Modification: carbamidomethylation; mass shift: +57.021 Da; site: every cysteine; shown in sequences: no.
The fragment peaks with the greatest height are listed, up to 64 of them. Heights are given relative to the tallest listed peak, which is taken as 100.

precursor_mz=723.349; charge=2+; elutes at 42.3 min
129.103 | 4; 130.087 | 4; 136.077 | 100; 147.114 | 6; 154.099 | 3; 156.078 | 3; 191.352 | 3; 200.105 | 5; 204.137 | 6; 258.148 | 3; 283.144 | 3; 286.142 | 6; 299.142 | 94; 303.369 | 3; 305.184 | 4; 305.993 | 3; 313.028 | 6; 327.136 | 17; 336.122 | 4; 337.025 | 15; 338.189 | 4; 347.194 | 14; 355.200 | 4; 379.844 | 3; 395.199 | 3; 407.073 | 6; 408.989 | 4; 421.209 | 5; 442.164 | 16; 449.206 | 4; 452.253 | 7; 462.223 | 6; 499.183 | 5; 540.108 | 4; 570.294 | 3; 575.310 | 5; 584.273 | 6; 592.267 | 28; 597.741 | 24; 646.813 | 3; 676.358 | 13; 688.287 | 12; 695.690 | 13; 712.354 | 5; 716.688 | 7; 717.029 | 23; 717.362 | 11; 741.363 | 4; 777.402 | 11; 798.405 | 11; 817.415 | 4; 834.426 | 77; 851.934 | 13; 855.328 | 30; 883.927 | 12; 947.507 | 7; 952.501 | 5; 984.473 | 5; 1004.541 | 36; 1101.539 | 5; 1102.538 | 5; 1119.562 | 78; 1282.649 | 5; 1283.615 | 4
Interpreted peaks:
y1 +K 147.114
y3 +AE 347.194
y4 +D 462.223
y5 +L 575.310
y6 +T 676.358
y7 +T 777.402
y8 +G 834.426
y9 +L 947.507
y10 +G 1004.541
y11 +D 1119.562
b2 +YY 327.136
b3 +D 442.164
b4 +G 499.183
b9 984.473
y1-18 129.103
y1-17 130.087
y2-18 258.148
y11-18 1101.539
y11-17 1102.538
a2 299.142
internal DGL 286.142
internal YDG 336.122
internal YDGL 449.206
immonium Y 136.077
Interpretation: YYDGLGTTLDAEK (confidence 0.99)
PTMs: none | Formula: C64H96N14O24 | Theoretical neutral mass: 1444.6722 Da | Observed mass: 1444.683 Da | Order not fixed by the main ion series: A11-E12

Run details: Biological source: Homo sapiens. Fragmented using HCD.